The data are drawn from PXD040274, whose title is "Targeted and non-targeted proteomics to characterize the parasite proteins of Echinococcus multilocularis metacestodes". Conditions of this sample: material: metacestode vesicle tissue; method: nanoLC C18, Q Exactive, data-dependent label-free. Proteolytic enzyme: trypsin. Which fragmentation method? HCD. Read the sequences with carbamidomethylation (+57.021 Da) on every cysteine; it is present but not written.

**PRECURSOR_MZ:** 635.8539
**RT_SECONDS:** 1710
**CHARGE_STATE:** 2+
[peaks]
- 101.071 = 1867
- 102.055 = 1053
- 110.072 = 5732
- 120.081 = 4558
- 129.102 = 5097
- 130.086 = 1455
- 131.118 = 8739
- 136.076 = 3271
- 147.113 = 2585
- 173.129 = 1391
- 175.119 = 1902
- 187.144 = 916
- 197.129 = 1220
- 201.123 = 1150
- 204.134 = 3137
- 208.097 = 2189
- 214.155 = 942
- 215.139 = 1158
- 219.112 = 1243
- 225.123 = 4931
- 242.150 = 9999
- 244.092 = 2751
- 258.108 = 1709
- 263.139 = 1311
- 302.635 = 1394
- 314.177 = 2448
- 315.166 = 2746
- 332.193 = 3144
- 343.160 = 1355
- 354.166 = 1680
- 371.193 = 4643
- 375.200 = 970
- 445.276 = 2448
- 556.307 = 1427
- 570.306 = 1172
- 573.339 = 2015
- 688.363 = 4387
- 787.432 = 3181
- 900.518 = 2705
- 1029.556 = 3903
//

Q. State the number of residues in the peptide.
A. 11 amino acid residues.

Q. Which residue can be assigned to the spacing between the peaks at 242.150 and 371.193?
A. The gap is 129.043, which matches glutamate (E), residue mass 129.043.

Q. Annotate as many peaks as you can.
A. 242.150 is b2+, 129.102 is y1-H2O+, 225.123 is b2-NH3+, 371.193 is b3+, 688.363 is y6+, 1029.556 is y9+, 787.432 is y7+, 332.193 is y3+, 204.134 is y2+, 244.092 is internal-DQ, 315.166 is y3-NH3+, 900.518 is y8+, 147.113 is y1+, 445.276 is y4+, 573.339 is y5+, 101.071 is Imm-Q, 258.108 is internal-QE, 354.166 is b3-NH3+, 130.086 is y1-NH3+, 556.307 is y5-NH3+, 343.160 is internal-VDQ, 570.306 is y10-H2O++, 102.055 is Imm-E, 214.155 is a2+

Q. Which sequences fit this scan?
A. LQELVDQLQGK, probability 99%

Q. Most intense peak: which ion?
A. m/z 242.150 corresponds to b2+, i.e. the first 2 residues (LQ), charge 1+.